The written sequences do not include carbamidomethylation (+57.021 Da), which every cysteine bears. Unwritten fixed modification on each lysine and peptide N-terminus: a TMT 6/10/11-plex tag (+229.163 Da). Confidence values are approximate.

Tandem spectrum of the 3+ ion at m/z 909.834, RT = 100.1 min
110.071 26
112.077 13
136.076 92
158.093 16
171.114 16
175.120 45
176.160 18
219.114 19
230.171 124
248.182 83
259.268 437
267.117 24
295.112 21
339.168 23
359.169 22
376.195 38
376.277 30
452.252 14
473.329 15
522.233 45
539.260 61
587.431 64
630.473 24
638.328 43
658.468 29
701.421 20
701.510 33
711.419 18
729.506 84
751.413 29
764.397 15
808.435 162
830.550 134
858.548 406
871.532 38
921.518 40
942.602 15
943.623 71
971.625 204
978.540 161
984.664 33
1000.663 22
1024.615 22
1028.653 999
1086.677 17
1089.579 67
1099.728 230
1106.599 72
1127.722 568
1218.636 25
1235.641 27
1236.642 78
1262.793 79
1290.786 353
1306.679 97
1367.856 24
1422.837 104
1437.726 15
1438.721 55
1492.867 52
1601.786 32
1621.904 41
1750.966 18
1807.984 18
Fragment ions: immonium Y at 136.076, y1-NH3 at 158.093, internal LG at 171.114, y1 at 175.120, tag ion at 230.171, internal YM-CO at 267.117, internal YM at 295.112, y4-NH3 at 359.169, y4 at 376.195, y5-NH3 at 522.233, y5 at 539.260, b1 at 587.431, a2 at 630.473, y6 at 638.328, b2 at 658.468, a3 at 701.510, b9++ at 711.419, b3 at 729.506, y7 at 751.413, y8 at 808.435, a4 at 830.550, b4 at 858.548, y9 at 921.518, b5 at 971.625, y10 at 978.540, a6 at 1000.663, b6 at 1028.653, y11-NH3 at 1089.579, a7 at 1099.728, y11 at 1106.599, b7 at 1127.722, y12 at 1235.641, a8 at 1262.793, b8 at 1290.786, y13 at 1306.679, y14 at 1437.726, b10 at 1492.867, b11 at 1621.904
Best hit: KAAELGVYMAEQGIGLVYGGSR (99%)
Modified residues: only the fixed ones | Calculated mass: 2726.4831 Da | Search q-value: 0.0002 | From protein: LOG family protein YvdD (yvdD, O06986) | Species: Bacillus subtilis | Neutral mass: 2726.480 Da | Residues whose order the peaks leave open: G19-S21

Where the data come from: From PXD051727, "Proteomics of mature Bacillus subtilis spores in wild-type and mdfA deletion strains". Organism of origin: Bacillus subtilis PY79. Recorded for this sample: strain: PY79; material: mature spores; extract: high pH reversed-phase peptide fraction; fraction: 7. Digested with trypsin. What were the spectra measured on? Orbitrap Fusion.